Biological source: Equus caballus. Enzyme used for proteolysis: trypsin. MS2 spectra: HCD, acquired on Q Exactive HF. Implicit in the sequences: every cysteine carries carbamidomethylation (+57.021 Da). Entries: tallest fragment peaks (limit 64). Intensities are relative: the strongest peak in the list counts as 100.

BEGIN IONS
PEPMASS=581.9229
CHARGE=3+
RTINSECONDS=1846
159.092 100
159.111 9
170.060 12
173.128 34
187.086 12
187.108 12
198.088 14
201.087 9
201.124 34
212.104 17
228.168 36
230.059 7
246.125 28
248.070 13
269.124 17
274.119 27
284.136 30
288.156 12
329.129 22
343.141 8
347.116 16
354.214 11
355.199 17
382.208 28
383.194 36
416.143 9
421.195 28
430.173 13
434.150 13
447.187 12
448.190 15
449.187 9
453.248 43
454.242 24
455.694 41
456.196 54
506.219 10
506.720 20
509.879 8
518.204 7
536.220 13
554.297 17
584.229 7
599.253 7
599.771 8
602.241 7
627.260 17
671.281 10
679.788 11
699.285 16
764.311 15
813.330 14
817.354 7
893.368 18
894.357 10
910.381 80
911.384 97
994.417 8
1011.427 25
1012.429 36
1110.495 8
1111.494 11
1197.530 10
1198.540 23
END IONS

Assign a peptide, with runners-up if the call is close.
{"ISWCSVTPNYDHHGA": 0.99}

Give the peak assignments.
159.092 = immonium W, 173.128 = a2+, 201.124 = b2+, 284.136 = y3+, 288.156 = int(SVT), 421.195 = y4+, 434.150 = int(SWC), 448.190 = int(CSVT), 455.694 = y8++, 506.219 = y9++, 536.220 = y5+, 699.285 = y6+, 764.311 = int(PNYDHH), 813.330 = y7+, 910.381 = y8+, 1011.427 = y9+, 1110.495 = y10+, 1197.530 = y11+

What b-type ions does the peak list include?
b2.

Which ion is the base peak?
The peak at m/z 159.092 comes from immonium W, that is, the immonium ion of tryptophan.

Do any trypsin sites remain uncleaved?
No.